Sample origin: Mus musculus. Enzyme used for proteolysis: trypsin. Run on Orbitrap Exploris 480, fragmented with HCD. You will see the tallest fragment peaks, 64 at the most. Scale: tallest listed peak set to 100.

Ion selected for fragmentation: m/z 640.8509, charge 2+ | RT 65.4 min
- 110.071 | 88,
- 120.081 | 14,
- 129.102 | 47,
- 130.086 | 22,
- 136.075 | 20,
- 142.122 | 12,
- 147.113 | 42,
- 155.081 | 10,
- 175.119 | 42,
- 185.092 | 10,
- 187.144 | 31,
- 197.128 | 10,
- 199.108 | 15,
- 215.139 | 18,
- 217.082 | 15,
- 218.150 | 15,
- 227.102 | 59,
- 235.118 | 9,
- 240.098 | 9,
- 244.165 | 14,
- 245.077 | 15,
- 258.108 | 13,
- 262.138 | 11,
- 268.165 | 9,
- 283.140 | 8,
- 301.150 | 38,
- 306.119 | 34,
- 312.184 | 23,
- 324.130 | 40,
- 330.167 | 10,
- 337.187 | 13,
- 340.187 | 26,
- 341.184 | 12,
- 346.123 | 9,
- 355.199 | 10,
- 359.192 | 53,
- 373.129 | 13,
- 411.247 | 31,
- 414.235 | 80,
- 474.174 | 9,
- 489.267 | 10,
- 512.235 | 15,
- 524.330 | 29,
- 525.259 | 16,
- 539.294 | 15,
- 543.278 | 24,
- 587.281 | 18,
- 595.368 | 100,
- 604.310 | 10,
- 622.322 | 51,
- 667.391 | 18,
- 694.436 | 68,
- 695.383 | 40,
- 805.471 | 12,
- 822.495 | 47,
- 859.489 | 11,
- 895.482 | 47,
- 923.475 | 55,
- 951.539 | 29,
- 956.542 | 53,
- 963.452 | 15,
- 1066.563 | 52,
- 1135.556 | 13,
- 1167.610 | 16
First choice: LTDEQVALVHR (0.99)
Formula: C55H93N17O18; Calculated mass: 1279.6884 Da; Precursor mass error: -0.9 ppm; Matched intensity: 34%; Bonds covered: 9 of 10; Source protein: Ribosome biogenesis protein BOP1 (Bop1, P97452); Location: 182-192; Stretches of unproven order: V9-H10
Annotated peaks: imm(H) = 110.07, y1 = 175.12, a2 = 187.14, b2-H2O = 197.13, b2 = 215.14, b3 = 330.17, TDE internal = 346.12, y3 = 411.25, y4 = 524.33, y5 = 595.37, y6 = 694.44, y7-NH3 = 805.47, y7 = 822.50, y8 = 951.54, y9 = 1066.56, y10 = 1167.61